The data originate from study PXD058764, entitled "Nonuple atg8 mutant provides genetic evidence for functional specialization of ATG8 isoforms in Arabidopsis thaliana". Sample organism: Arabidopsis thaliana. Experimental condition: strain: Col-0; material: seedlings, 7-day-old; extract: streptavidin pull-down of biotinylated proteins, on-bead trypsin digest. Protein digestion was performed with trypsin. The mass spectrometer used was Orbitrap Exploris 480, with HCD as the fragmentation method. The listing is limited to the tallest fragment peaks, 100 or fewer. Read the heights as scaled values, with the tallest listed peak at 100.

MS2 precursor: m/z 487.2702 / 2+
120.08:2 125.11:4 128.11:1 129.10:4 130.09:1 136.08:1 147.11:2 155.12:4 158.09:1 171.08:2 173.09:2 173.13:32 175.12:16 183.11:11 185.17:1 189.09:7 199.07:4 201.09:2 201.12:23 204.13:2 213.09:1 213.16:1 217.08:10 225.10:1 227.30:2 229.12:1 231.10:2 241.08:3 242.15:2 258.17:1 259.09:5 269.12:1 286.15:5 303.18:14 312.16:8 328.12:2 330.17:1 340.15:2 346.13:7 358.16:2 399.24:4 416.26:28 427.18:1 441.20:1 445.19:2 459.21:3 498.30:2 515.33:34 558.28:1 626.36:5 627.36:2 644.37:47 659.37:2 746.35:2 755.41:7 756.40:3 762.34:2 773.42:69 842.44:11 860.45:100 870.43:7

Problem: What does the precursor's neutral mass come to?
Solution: Using (m/z − 1.00728) × 2, the mass is 972.526 Da.

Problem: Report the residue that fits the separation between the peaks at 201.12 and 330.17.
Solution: The gap comes to 129.05. The residue that fits is glutamate (E), residue mass 129.04.

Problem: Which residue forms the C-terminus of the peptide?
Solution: That is arginine (R).

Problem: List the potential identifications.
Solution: LSEEVLQR (0.99)

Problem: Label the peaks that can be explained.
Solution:
158.09	y1-NH3
173.13	a2
175.12	y1
183.11	b2-H2O
185.17	VL-CO internal
189.09	SE-CO internal
199.07	SE-H2O internal
201.12	b2
213.16	VL internal
217.08	SE internal
229.12	EV internal
231.10	EE-CO internal
241.08	EE-H2O internal
242.15	LQ internal
258.17	y4++
259.09	EE internal
286.15	y2-NH3
303.18	y2
312.16	b3-H2O
328.12	SEE-H2O internal
330.17	b3
340.15	EEV-H2O internal
346.13	SEE internal
358.16	EEV internal
399.24	y3-NH3
416.26	y3
441.20	b4-H2O
445.19	SEEV internal
459.21	b4
498.30	y4-NH3
515.33	y4
558.28	b5
626.36	y5-H2O
644.37	y5
755.41	y6-H2O
773.42	y6
842.44	y7-H2O
860.45	y7

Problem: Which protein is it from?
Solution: Eukaryotic translation initiation factor isoform 4G-1 (EIF(ISO)4G1, Q93ZT6), residues 612 to 619; number of other genes with the same peptide: 1.

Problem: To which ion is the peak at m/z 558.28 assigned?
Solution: The signal at m/z 558.28 corresponds to b5, namely the first 5 residues (LSEEV), charge 1+.